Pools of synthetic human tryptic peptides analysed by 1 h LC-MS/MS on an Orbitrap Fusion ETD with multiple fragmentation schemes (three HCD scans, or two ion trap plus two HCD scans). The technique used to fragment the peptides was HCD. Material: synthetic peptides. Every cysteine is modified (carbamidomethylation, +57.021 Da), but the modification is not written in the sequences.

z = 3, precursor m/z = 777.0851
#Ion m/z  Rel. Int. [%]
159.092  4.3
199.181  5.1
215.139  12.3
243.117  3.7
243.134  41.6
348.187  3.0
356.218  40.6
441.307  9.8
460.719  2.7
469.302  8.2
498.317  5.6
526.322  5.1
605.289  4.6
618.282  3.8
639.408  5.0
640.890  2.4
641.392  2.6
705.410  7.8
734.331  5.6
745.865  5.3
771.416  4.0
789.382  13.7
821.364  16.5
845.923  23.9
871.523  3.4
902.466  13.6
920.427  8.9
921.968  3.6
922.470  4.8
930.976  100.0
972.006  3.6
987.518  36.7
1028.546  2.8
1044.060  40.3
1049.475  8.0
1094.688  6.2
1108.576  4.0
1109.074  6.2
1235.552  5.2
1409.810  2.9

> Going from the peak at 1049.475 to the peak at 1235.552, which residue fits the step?
Gap of 186.077 observed, consistent with residue mass 186.079 for tryptophan (W).

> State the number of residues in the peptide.
Residues: 20.

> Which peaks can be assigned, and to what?
348.19 is y3 +NSK, 605.29 is y5 +QE, 734.33 is y6 +E, 821.36 is y7 +S, 920.43 is y8 +V, 460.72 is y8(2+), 1049.48 is y9 +E, 1235.55 is y10 +W, 618.28 is y10(2+), 745.87 is y12(2+) +RV, 789.38 is y13(2+) +S, 845.92 is y14(2+) +I, 902.47 is y15(2+) +L, 930.98 is y16(2+) +G, 987.52 is y17(2+) +I, 1044.06 is y18(2+) +L, 1108.58 is y19(2+) +E, 243.13 is b2 +LE, 356.22 is b3 +L, 469.30 is b4 +I, 526.32 is b5 +G, 639.41 is b6 +L, 498.32 is b9(2+) +ISR, 1094.69 is b10 +V, 640.89 is b11(2+) +W, 1409.81 is b12 +E, 705.41 is b12(2+), 921.97 is y16-H2O(2+), 922.47 is y16-NH3(2+), 215.14 is a2, 441.31 is a4, 771.42 is precursor-NH3(3+), 159.09 is immonium W, 641.39 is b11(2+) isotope, 1109.07 is y19(2+) isotope

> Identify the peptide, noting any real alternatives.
{"LELIGLISRVWEVSEQENSK": "99%"}

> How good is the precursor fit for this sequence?
The calculated m/z is 777.0848, so the error is +0.4 ppm.

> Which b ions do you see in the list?
b2, b3, b4, b5, b6, b9, b10, b11 and b12.